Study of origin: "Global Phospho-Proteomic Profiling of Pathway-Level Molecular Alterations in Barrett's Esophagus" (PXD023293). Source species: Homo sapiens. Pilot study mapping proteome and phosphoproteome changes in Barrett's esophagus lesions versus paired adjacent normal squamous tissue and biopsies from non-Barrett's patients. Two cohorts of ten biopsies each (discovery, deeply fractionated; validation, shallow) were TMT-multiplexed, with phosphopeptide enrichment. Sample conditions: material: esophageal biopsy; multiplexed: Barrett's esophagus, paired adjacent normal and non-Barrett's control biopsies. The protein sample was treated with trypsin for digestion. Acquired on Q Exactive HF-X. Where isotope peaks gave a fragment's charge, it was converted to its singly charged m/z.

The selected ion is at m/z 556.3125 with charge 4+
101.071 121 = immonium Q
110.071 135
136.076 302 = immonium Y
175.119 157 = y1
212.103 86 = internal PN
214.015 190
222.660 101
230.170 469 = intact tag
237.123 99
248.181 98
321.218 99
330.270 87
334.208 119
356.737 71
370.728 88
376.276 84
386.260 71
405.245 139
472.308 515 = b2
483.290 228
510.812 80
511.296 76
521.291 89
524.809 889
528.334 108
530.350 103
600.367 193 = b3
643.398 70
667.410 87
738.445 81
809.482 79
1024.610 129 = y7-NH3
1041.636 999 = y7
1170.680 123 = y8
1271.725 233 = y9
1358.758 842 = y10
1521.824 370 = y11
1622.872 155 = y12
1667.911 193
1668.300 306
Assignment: NK(+229.16)QTYSTEPNNLK(+229.16)AR (confidence 0.99)
PTMs: a TMT 6/10/11-plex tag on K2 and a TMT 6/10/11-plex tag on K13; Elemental formula: C90[13C]8H162N26[15N]2O30; Explained intensity: 55%; Source protein: Large ribosomal subunit protein eL28 (RPL28, P46779); Residues: 21-35; Neutral mass: 2221.221 Da